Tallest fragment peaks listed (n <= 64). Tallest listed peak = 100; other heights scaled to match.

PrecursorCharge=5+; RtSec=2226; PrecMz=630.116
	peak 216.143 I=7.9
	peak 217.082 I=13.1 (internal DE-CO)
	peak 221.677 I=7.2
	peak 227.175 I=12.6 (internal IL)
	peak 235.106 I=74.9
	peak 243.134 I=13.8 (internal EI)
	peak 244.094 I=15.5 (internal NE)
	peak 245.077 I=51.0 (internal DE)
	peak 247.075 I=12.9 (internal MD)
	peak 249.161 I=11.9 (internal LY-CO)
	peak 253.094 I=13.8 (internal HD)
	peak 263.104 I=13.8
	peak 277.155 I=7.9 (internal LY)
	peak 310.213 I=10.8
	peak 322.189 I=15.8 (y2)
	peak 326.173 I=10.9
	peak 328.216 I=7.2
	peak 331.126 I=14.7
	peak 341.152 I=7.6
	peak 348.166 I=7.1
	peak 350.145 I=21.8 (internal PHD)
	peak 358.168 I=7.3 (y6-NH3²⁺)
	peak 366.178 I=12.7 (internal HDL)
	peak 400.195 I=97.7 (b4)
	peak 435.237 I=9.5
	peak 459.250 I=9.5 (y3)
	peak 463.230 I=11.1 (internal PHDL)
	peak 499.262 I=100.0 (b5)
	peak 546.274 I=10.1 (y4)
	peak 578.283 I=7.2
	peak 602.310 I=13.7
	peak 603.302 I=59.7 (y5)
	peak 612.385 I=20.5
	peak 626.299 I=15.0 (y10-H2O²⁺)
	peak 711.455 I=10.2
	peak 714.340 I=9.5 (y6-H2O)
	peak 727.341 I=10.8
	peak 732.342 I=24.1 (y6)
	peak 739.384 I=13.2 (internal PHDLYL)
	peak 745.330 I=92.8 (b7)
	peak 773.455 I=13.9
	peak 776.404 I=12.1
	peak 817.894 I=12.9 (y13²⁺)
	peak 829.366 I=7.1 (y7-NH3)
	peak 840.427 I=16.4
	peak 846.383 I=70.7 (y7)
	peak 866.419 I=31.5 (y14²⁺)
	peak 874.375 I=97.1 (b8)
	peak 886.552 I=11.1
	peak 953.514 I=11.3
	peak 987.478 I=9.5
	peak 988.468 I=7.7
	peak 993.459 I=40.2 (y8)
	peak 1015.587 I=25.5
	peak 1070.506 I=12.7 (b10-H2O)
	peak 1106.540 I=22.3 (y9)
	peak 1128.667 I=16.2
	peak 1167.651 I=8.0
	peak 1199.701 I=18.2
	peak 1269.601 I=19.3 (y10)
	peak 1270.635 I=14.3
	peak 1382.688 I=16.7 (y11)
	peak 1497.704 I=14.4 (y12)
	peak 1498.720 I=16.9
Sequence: RGADVMDEITILTPHDLYLFNEGSHFR [99%]
PTMs: none
Elemental formula: C140H212N38O43S
Theoretical neutral mass: 3145.5291 Da
Bonds covered: 17 of 26
Species: Nitrospira moscoviensis
Order not fixed by the main ion series: R1-D4, M6-D7, I9-T13, F26-R27

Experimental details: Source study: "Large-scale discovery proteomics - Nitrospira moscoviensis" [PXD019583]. The sample was obtained from Nitrospira moscoviensis. The sample: strain: M-1; genome: NZ_CP011801.1; material: cells; medium: NOB mineral salts medium with nitrite; setting: membrane bioreactor, steady state; extract: membrane protein fraction (DDM solubilised). The peptides come from proteins digested with trypsin. Instrument for these spectra: Q Exactive.